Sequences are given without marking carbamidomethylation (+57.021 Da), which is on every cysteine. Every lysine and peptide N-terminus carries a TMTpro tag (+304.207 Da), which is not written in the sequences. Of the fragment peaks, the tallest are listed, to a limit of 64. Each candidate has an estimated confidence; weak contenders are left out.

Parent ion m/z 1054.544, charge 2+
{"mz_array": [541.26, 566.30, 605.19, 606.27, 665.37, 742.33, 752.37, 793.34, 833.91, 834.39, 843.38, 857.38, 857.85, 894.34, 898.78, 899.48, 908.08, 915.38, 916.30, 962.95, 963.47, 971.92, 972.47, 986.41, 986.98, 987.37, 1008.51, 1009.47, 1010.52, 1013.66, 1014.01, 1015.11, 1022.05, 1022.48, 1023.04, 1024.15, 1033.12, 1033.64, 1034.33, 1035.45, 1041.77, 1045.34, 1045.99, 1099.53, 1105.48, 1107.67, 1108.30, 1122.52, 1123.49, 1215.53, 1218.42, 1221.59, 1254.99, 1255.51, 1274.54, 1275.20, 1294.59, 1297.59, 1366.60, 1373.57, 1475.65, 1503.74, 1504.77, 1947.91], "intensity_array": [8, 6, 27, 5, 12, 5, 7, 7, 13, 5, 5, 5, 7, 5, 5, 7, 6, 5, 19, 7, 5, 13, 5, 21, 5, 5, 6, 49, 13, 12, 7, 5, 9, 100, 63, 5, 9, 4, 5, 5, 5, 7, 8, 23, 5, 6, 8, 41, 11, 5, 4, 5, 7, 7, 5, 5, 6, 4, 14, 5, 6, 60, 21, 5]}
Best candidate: NFVQTDLPFHPLTQM(ox), 99%
Modified residues: oxidation on M15 | Explained intensity: 46% | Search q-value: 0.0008
Fragment assignments: 541.26 = y9-H2O^2; 566.30 = b2; 605.19 = y5; 606.27 = y5 isotope; 665.37 = b3; 742.33 = y6; 752.37 = b10^2; 793.34 = b4; 894.34 = b5; 971.92 = b14^2; 986.41 = y8; 1009.47 = b6; 1010.52 = b6 isotope; 1099.53 = y9; 1105.48 = b7-NH3; 1122.52 = b7; 1123.49 = b7 isotope; 1297.59 = y11-H2O; 1366.60 = b9; 1503.74 = b10; 1504.77 = b10 isotope

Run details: The specimen is from Macaca mulatta. Sample details: run type: fraction series; material: seminal fluid; mixed conditions: pre-THC, moderate THC, heavy THC and post-discontinuation samples plus pooled reference. Proteolytic enzyme: trypsin. The instrument in this experiment was Orbitrap Fusion. Fragment masses are of low resolution, good to about 0.5 m/z.